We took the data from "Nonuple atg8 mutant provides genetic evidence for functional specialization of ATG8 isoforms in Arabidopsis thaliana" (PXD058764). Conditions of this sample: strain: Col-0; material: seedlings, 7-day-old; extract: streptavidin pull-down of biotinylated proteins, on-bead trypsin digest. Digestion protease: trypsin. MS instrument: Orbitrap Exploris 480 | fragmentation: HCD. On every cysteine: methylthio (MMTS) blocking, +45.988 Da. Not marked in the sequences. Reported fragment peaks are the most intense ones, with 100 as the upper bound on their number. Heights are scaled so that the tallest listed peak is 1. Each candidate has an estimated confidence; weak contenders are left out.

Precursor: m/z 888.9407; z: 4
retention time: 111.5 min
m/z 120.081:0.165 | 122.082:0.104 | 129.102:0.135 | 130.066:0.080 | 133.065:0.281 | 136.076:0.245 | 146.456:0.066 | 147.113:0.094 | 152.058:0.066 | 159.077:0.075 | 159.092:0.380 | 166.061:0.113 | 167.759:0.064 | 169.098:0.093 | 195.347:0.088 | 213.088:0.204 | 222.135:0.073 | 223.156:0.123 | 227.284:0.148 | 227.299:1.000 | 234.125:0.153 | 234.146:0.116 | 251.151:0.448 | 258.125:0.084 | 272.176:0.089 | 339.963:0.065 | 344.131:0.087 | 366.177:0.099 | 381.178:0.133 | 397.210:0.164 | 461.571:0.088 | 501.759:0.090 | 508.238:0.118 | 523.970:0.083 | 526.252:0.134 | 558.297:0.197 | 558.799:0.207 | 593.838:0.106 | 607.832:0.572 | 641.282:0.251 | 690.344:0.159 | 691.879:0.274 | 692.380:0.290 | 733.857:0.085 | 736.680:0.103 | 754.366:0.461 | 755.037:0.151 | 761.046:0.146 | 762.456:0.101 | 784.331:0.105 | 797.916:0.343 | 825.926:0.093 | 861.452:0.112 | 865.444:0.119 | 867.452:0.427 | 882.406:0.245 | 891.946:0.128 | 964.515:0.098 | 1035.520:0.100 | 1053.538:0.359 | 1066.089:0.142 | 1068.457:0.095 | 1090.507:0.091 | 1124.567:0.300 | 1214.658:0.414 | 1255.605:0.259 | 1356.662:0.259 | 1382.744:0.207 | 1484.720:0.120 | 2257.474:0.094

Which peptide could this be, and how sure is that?
IHDLIGIHTDVPAPDMGTNAQTMAWILDEYSK (confidence 0.90)

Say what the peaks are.
129.102,y1-H2O
136.076,immonium Y
147.113,y1
159.077,internal GT
159.092,immonium W
169.098,internal PA
213.088,internal PD
223.156,a2
234.146,y2
251.151,b2
258.125,internal AW
344.131,internal PDM
366.177,b3
381.178,internal PAPD
397.210,y3
508.238,y4-H2O
526.252,y4
558.297,b10^2
558.799,b10^2 13C
607.832,b11^2
641.282,y5
690.344,b20^3
691.879,b13^2
692.380,b13^2 13C
733.857,y12-H2O^2
754.366,y6
762.456,b7
797.916,b15^2
867.452,y7
891.946,b17^2
1035.520,y8-H2O
1053.538,y8
1124.567,y9
1214.658,b11
1255.605,y10
1356.662,y11
1382.744,b13
1484.720,y12

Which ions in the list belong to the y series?
y1, y2, y3, y4, y5, y6, y7, y8, y9, y10, y11 and y12.

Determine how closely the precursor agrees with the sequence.
Theory gives m/z 888.9339; the error is then +7.7 ppm.